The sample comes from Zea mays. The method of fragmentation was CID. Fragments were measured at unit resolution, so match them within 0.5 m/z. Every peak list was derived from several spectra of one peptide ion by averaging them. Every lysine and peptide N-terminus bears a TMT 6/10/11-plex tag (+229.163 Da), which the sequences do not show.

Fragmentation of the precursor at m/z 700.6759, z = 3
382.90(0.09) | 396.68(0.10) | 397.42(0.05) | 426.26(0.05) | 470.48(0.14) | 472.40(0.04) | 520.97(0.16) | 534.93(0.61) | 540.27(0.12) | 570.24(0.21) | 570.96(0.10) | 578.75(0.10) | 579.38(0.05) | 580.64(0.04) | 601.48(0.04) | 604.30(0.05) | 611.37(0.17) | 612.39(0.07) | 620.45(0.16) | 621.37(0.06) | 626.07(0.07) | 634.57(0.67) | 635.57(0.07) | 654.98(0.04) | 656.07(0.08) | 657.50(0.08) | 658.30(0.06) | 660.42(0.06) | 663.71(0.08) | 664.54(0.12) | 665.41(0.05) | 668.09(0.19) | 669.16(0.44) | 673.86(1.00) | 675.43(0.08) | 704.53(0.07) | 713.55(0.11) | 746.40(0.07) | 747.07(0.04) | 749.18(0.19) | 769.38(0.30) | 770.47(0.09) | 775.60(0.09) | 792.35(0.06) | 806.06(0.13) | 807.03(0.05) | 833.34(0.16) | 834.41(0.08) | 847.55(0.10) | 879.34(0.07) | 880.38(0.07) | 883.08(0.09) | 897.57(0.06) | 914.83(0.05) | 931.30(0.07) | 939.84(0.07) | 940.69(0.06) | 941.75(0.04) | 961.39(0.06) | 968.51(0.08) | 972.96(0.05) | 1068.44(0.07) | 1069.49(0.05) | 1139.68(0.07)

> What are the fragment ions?
  604.30 y5
  675.43 y6 +A
  746.40 y7 +A
  833.34 y8 +S
  961.39 y9 +Q
  654.98 y12 2+ +FEA
  792.35 b4
  396.68 b4 2+
  470.48 b5 2+ +F
  1068.44 b6 +E
  534.93 b6 2+
  1139.68 b7 +A
  570.24 b7 2+
  634.57 b8 2+ +Q
  713.55 b10 2+ +SA
  749.18 b11 2+ +A
  806.06 b12 2+ +N
  669.16 b9-H2O 2+
  834.41 y8 M+1
  1069.49 b6 M+1

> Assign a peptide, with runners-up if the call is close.
#1 RYNEFEAQSAANM(ox)APR (0.99)

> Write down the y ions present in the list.
y5, y6, y7, y8, y9 and y12.

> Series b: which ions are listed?
b4, b5, b6, b7, b8, b10, b11 and b12.

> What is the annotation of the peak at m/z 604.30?
At m/z 604.30: y5, corresponding to the last 5 residues (NMAPR), charge 1+.